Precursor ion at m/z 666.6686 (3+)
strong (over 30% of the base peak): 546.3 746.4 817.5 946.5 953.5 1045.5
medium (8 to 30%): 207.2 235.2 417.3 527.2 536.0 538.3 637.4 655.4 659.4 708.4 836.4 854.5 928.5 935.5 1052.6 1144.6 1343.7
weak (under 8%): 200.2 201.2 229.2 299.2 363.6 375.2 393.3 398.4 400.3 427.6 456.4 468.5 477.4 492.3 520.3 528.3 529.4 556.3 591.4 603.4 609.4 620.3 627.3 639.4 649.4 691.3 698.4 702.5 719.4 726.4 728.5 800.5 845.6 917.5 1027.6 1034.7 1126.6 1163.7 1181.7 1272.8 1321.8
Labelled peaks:
y_3: 417.3
y_4: 546.3
y_5: 659.4
y_6: 746.4
y_7: 817.5
y_8: 946.5
y_9: 1045.5
y_10: 1144.6
y_11: 1272.8
y_12: 1343.7
b_2: 235.2
b_4: 393.3
b_5: 556.3
b_6: 655.4
b_7: 726.4
b_8: 854.5
b_9: 953.5
b_9²⁺: 477.4
b_10: 1052.6
b_10²⁺: 527.2
b_11: 1181.7
b_11²⁺: 591.4
y_3-NH3: 400.3
y_6-H2O: 728.5
y_7-NH3: 800.5
y_8-H2O: 928.5
b_4-H2O: 375.2
b_5-H2O: 538.3
b_7-H2O: 708.4
b_8-H2O: 836.4
b_9-H2O: 935.5
b_10-H2O: 1034.7
b_11-H2O: 1163.7
b_13-H2O: 1321.8
a_2: 207.2
a_7: 698.4
First choice: SFGTYVAQVVEASIENQR
Posterior probability: 99%
Backbone bonds with an ion: 13 of 17 | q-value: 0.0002 | Observed mass: 1996.984 Da | Order taken from the database: S1-F2, G3-T4, N16-R18

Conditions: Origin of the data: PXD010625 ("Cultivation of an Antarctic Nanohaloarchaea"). Protease: trypsin. Which instrument? Orbitrap Fusion Lumos. Fragment tolerance: 0.5 m/z.